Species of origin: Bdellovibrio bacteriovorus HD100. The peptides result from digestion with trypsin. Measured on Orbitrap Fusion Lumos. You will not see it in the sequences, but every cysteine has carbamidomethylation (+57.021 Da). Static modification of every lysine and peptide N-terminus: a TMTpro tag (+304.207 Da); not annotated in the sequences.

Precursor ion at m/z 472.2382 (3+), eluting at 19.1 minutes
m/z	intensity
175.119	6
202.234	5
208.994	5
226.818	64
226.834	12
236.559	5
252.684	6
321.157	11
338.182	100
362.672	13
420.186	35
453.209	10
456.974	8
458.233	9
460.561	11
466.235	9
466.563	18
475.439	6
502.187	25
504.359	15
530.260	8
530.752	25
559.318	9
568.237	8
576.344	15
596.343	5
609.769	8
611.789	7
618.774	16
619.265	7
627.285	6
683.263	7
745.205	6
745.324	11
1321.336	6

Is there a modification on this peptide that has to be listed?
No modification to report.

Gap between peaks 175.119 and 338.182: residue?
A gap of 163.063 fits tyrosine (Y), residue mass 163.063.

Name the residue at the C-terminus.
Arginine, R.

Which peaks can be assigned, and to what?
175.119,y1
338.182,y2
453.209,y3
568.237,y4
362.672,y5²⁺
420.186,y6²⁺
576.344,b2
321.157,y2-NH3
559.318,b2-NH3
530.260,b6-H2O²⁺
530.752,b6-NH3²⁺
611.789,b7-H2O²⁺
466.235,precursor-H2O³⁺
466.563,precursor-NH3³⁺
502.187,internal-DDRD

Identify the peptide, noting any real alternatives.
RDDRDDYR (0.99)

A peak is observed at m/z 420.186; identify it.
Ion: y6²⁺. m/z: 420.186. Corresponds to the last 6 residues (DRDDYR), charge 2+.

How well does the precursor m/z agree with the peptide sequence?
From the calculated m/z, 472.2380, an error of +0.4 ppm follows.

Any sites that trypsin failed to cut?
Count: 2. Location: after R1 and R4.

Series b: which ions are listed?
b2.